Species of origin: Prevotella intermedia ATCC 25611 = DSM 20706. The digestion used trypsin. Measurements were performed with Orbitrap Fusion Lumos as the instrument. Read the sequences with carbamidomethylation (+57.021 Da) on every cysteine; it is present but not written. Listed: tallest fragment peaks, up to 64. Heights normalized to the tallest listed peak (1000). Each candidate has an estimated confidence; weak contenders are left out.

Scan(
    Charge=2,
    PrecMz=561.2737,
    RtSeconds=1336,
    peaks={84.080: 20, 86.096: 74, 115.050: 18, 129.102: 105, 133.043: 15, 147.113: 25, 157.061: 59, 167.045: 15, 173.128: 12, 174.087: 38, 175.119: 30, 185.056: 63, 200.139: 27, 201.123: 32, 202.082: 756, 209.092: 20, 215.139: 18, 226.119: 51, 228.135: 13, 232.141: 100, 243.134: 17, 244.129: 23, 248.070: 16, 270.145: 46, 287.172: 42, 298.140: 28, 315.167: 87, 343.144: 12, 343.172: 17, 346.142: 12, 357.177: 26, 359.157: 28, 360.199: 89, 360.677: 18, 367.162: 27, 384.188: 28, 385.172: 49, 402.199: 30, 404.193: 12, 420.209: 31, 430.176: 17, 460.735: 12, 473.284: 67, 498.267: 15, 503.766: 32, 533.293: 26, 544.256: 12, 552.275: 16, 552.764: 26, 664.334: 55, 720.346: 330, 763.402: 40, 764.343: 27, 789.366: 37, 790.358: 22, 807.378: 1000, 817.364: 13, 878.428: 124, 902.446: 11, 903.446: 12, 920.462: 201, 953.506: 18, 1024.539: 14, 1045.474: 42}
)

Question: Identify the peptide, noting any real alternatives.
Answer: SNISCSIQGR (secure, 99%)

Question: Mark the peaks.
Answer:
* 86.096 = immonium L/I
* 133.043 = immonium C(cam)
* 173.128 = internal IS-CO
* 174.087 = a(2)
* 175.119 = y(1)
* 185.056 = b(2)-NH3
* 200.139 = internal NI-CO
* 201.123 = internal IS
* 202.082 = b(2)
* 228.135 = internal NI
* 232.141 = y(2)
* 248.070 = internal SC
* 287.172 = a(3)
* 298.140 = b(3)-NH3
* 315.167 = b(3)
* 343.172 = y(3)-NH3
* 360.199 = y(3)
* 360.677 = y(6)²⁺
* 384.188 = b(4)-H2O
* 385.172 = b(4)-NH3
* 402.199 = b(4)
* 404.193 = y(7)²⁺
* 460.735 = y(8)²⁺
* 473.284 = y(4)
* 552.764 = parent-NH3²⁺
* 720.346 = y(6)
* 789.366 = y(7)-H2O
* 790.358 = y(7)-NH3
* 807.378 = y(7)
* 902.446 = y(8)-H2O
* 903.446 = y(8)-H2O isotope
* 920.462 = y(8)
Probably co-isolated: DKDVMLGTDK (2+), giving y(1) 147.113, b(2) 244.129, b(3) 359.157, y(4) 420.209, y(5) 533.293, y(6) 664.334, y(7) 763.402, y(8) 878.428